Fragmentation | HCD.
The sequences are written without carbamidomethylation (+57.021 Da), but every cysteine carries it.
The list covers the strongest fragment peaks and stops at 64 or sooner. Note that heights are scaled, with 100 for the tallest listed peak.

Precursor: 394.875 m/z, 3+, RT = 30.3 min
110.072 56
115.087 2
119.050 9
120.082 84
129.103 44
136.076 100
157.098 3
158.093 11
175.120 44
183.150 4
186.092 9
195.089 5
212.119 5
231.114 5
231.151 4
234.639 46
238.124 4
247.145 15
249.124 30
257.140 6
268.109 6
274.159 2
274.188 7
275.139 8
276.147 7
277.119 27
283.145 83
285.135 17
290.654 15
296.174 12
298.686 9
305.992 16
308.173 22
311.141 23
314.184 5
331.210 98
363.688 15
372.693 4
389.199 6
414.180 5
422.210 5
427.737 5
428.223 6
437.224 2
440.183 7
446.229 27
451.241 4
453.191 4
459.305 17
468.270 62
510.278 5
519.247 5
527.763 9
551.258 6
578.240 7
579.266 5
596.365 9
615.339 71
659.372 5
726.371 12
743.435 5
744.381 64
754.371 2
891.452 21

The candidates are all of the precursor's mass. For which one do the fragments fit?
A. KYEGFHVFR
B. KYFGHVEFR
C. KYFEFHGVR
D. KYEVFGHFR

C

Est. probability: 99%
Explained peaks:
110.07 immonium H
120.08 immonium F
129.10 int GV-CO
136.08 immonium Y
157.10 int GV
158.09 y1-NH3
175.12 y1
195.09 int HG
234.64 y4 2+
249.12 int FE-CO
257.14 int FH-CO
274.16 b2-H2O
274.19 y2
275.14 b2-NH3
277.12 int FE
283.15 int YF-CO
285.14 int FH
308.17 y5 2+
311.14 int YF
314.18 y3-NH3
331.21 y3
363.69 y6-H2O 2+
372.69 y6 2+
389.20 precursor-NH3 3+
414.18 int EFH
422.21 b3-NH3
437.22 y7-H2O 2+
440.18 int YFE
446.23 y7 2+
451.24 y4-NH3
468.27 y4
519.25 y8-NH3 2+
527.76 y8 2+
551.26 b4-NH3
615.34 y5
726.37 y6-H2O
744.38 y6
891.45 y7